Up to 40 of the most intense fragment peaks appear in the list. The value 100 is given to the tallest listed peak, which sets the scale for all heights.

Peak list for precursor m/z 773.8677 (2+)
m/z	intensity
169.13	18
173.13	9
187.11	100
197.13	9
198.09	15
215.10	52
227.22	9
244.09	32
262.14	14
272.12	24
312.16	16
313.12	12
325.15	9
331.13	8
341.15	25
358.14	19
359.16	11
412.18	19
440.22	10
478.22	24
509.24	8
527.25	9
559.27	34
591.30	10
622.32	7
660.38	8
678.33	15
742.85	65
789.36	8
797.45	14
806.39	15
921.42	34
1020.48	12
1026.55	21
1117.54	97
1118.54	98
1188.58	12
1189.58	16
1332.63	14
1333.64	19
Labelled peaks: y2 +DK 262.14; y4 +SE 478.22; y5 +I 591.30; y6 +S 678.33; y7 +Q 806.39; y8 +D 921.42; y9 +V 1020.48; y10 +P 1117.54; y10++ 559.27; y11 +A 1188.58; y13 +GS 1332.63; b2 +DV 215.10; b3 +G 272.12; b4 +S 359.16; b6 +AP 527.25; y7-NH3 789.36; b4-H2O 341.15; b5-H2O 412.18; b6-H2O 509.24; a2 187.11; internal-PV-CO 169.13; internal-PV 197.13; internal-DQ 244.09; internal-PVD 312.16; internal-DQS-H2O 313.12; internal-DQS 331.13; internal-PVDQ 440.22; y10 isotope 1118.54; y11 isotope 1189.58; y13 isotope 1333.64
Peptide matches:
- DVGSAPVDQSISEDK	99%
PTMs: none
Molecular formula: C63H103N17O28
Precursor error: +3.2 ppm
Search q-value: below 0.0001
Protein: Tudor domain-containing 6-like isoform X1 (tdrd6b, A0AC58HQ71)

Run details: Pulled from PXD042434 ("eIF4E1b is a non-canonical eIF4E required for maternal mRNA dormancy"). Source organism: Danio rerio. Digested with trypsin. The spectra were recorded with HCD fragmentation.